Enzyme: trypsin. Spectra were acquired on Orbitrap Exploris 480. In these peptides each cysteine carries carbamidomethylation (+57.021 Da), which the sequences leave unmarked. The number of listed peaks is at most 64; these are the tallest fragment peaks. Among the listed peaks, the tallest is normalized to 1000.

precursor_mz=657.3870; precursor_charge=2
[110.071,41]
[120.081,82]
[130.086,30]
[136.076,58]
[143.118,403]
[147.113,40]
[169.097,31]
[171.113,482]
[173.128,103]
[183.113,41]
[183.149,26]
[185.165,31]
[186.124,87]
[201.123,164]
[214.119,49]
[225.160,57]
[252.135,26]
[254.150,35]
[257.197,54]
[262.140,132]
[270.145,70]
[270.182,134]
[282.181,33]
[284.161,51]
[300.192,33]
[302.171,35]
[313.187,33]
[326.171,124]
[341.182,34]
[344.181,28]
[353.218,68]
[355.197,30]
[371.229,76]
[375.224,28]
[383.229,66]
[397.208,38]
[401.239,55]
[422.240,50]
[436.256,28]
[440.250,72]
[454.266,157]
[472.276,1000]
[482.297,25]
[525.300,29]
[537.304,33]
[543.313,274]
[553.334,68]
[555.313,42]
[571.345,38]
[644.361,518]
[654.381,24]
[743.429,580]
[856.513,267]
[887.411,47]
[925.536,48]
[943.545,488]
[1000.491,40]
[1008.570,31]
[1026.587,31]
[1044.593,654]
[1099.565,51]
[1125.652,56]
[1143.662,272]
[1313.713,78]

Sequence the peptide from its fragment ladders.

For the precursor at m/z 657.3870 in charge state 2+, the neutral mass is 1312.759 Da.

The y-ion series, read from the C-terminus, with a start of 19.018 (water plus a proton):
y1 147.113: +128.095 = K
y2 262.140: +115.027 = D
y3 375.224: +113.084 = L/I
y4 472.276: +97.052 = P
y5 543.313: +71.037 = A
y6 644.361: +101.048 = T
y7 743.429: +99.068 = V
y8 856.513: +113.084 = L/I
y9 943.545: +87.032 = S
y10 1044.593: +101.048 = T
y11 1143.662: +99.069 = V
What remains between the final y ion and the whole peptide (MH+)? 170.10 = a gap that fits A + V, or G + L/I (order open)

b series read N-terminus first; origin at a proton (1.007):
b2 171.113: +170.106 = a gap that fits A + V, or G + L/I (order open)
b3 270.182: +99.069 = V
b4 371.229: +101.047 = T
b6 571.345: +200.116 = a gap that fits L/I + S, or T + V (order open)

Result: <gap 170.106>VTSLVTAPLDK, incomplete where a mass is shown. Leu and Ile weigh the same, so both are written L.

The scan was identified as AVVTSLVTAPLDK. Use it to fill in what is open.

170.106: AV, 170.106 by calculation
Peptide mass: 1312.760 Da (calculated).

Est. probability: 99%
Explained peaks: 147.113 -> y1 | 262.140 -> y2 | 375.224 -> y3 | 472.276 -> y4 | 543.313 -> y5 | 644.361 -> y6 | 743.429 -> y7 | 856.513 -> y8 | 943.545 -> y9 | 1044.593 -> y10 | 1143.662 -> y11 | 171.113 -> b2 | 270.182 -> b3 | 371.229 -> b4 | 571.345 -> b6 | 130.086 -> y1-NH3 | 454.266 -> y4-H2O | 525.300 -> y5-H2O | 925.536 -> y9-H2O | 1026.587 -> y10-H2O | 1125.652 -> y11-H2O | 353.218 -> b4-H2O | 440.250 -> b5-H2O | 553.334 -> b6-H2O | 143.118 -> a2 | 169.097 -> internal-AP | 173.128 -> internal-VT-CO | 183.113 -> internal-VT-H2O | 201.123 -> internal-VT | 252.135 -> internal-TAP-H2O | 270.145 -> internal-TAP | 282.181 -> internal-APL | 284.161 -> internal-TSL-H2O | 300.192 -> internal-VVT | 302.171 -> internal-TSL | 326.171 -> internal-PLD | 383.229 -> internal-TAPL | 397.208 -> internal-APLD | 401.239 -> internal-VTSL